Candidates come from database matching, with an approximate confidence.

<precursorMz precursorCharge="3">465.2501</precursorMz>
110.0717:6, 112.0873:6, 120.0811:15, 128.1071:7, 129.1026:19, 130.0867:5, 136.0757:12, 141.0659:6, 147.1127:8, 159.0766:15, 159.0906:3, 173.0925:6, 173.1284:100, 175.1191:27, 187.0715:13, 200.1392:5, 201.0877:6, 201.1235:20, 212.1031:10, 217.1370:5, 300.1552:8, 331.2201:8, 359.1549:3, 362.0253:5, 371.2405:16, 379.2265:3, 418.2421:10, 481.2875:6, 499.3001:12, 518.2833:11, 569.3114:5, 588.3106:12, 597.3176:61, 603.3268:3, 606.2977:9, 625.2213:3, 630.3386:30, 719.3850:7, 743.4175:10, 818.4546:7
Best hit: SLGTAEVIYERR - probable
Modified residues: none; Elemental formula: C60H100N18O20; Precursor error: -5.5 ppm; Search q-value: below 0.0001; From protein: RRM domain-containing protein (DPMN_034332, A0A9D4RKU4); Position in protein: 47-58; Stretches of unproven order: S1-L2, G3-T4, A5-E6, V7-E10
Explained peaks: [(175.1191, "y1"), (331.2201, "y2"), (418.2421, "y6²⁺"), (518.2833, "y8²⁺"), (597.3176, "y10²⁺"), (201.1235, "b2"), (606.2977, "y4-NH3"), (719.3850, "y5-NH3"), (818.4546, "y6-NH3"), (588.3106, "y10-H2O²⁺"), (173.1284, "a2"), (141.0659, "int(GT-H2O)"), (159.0766, "int(GT)"), (173.0925, "int(TA)"), (201.0877, "int(AE)"), (300.1552, "int(AEV)"), (359.1549, "int(GTAE)"), (112.0873, "immonium R-NH3"), (136.0757, "immonium Y")]

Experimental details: The sample analysed here came from Dreissena polymorpha. Proteolysis was carried out with trypsin. Instrument = Q Exactive.